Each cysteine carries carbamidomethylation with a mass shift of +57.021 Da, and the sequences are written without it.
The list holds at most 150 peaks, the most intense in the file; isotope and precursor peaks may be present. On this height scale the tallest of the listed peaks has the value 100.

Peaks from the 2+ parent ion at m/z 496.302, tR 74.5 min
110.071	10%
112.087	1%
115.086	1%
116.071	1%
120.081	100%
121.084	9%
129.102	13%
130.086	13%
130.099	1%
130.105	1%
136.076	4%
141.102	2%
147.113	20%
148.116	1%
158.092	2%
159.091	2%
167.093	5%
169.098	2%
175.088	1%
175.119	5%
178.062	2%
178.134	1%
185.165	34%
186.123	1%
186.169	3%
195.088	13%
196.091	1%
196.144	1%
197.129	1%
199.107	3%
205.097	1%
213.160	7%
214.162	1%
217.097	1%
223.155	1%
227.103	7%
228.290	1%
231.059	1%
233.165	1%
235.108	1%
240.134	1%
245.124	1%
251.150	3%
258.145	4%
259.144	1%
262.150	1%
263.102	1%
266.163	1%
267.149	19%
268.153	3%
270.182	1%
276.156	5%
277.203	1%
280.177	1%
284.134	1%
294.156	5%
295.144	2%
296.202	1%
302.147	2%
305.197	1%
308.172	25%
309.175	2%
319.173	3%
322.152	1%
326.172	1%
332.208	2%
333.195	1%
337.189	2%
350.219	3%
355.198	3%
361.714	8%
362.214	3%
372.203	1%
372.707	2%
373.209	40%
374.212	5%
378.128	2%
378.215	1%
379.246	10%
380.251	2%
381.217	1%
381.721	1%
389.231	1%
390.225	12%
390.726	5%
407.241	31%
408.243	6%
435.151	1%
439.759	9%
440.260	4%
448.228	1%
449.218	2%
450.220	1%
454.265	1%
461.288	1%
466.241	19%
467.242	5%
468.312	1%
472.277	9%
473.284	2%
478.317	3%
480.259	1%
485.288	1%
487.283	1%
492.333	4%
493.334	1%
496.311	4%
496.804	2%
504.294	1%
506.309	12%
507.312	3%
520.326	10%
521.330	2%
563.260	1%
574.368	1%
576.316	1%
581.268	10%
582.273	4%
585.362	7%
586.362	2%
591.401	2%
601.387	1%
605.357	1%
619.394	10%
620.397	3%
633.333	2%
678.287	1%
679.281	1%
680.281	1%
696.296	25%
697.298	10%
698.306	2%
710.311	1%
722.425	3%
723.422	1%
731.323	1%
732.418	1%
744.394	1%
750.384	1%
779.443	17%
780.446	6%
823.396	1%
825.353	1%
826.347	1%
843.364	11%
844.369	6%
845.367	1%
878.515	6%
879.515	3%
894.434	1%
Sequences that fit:
1. IVGHLVPEK [0.99]
PTMs: none
Molecular formula: C46H78N12O12
Matched intensity: 55%
Peptide ends: one end was not made by the enzyme
Stretches of unproven order: none
Peak assignments:
- immonium H, 110.071
- y1-H2O, 129.102
- y1-NH3, 130.086
- y1-H2O isotope, 130.105
- y1, 147.113
- y1 isotope, 148.116
- internal-GH-CO, 167.093
- a2, 185.165
- a2 isotope, 186.169
- internal-GH, 195.088
- internal-GH isotope, 196.091
- internal-VP, 197.129
- internal-PE-CO, 199.107
- b2, 213.160
- b2 isotope, 214.162
- internal-HL-CO, 223.155
- internal-PE, 227.103
- internal-HL, 251.150
- y2-H2O, 258.145
- b3, 270.182
- y2, 276.156
- internal-VGH, 294.156
- internal-GHL, 308.172
- internal-GHL isotope, 309.175
- internal-VPE, 326.172
- internal-HLV, 350.219
- y3-H2O, 355.198
- y6 2+, 361.714
- y6 2+ isotope, 362.214
- y3, 373.209
- y3 isotope, 374.212
- a4, 379.246
- a4 isotope, 380.251
- y7-H2O 2+, 381.217
- y7-H2O 2+ isotope, 381.721
- b4-H2O, 389.231
- y7 2+, 390.225
- y7 2+ isotope, 390.726
- b4, 407.241
- b4 isotope, 408.243
- y8 2+, 439.759
- y8 2+ isotope, 440.260
- y4-H2O, 454.265
- y4, 472.277
- y4 isotope, 473.284
- a5, 492.333
- a5 isotope, 493.334
- b5, 520.326
- b5 isotope, 521.330
- y5, 585.362
- y5 isotope, 586.362
- a6, 591.401
- b6-H2O, 601.387
- b6, 619.394
- b6 isotope, 620.397
- y6, 722.425
- y7, 779.443
- y7 isotope, 780.446
- y8, 878.515
- y8 isotope, 879.515

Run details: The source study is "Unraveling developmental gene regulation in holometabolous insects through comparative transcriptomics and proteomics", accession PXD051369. This sample is of Bombyx mori origin. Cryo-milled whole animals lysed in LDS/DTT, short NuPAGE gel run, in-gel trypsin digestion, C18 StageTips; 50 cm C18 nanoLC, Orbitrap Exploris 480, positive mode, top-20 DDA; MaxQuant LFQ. Recorded for this sample: material: whole animal; time: egg, freshly laid (white); stage: egg. The digestion used trypsin. Fragmentation: HCD; instrument: Orbitrap Exploris 480.